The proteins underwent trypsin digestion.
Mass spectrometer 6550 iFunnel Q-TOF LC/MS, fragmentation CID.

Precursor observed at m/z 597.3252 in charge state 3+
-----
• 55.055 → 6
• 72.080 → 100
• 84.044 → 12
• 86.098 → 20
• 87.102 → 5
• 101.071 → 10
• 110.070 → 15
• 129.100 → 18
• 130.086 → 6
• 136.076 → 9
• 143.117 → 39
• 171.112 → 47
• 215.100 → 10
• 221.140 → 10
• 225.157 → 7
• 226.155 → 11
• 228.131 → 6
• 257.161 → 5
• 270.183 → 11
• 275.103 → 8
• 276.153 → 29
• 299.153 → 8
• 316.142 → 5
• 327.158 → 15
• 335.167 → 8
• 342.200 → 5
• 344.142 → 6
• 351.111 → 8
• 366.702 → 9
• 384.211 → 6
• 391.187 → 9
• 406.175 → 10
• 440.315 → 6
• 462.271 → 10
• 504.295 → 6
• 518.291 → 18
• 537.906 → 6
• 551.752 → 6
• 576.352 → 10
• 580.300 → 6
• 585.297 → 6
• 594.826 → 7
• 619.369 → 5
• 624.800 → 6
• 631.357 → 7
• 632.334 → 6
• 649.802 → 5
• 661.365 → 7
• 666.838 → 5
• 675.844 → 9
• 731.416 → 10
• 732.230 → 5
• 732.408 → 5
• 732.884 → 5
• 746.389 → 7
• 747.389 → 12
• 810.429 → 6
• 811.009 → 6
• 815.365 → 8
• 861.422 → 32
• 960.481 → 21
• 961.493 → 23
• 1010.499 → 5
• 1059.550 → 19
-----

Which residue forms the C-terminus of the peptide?
Lysine, symbol K.

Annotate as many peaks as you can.
Imm-V at 72.080, Imm-E-H2O at 84.044, Imm-L/I at 86.098, Imm-L/I isotope at 87.102, Imm-Q at 101.071, y1-H2O at 129.100, y1-NH3 at 130.086, Imm-Y at 136.076, a2 at 143.117, b2 at 171.112, int(VD) at 215.100, b3 at 228.131, y2 at 276.153, int(DIL) at 342.200, int(DDI) at 344.142, y4 at 518.291, y10-H2O++ at 585.297, y5 at 631.357, y11-H2O++ at 666.838, y11++ at 675.844, b7 at 731.416, y6 at 746.389, y14++ at 810.429, y7 at 861.422, y8 at 960.481, y8 isotope at 961.493, y9 at 1059.550

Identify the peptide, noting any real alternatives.
AVGVLYQVVDDILEEK, almost certain

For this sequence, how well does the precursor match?
m/z (calc) = 597.3243; error = +1.6 ppm.

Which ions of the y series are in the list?
y2, y4, y5, y6, y7, y8, y9, y11 and y14.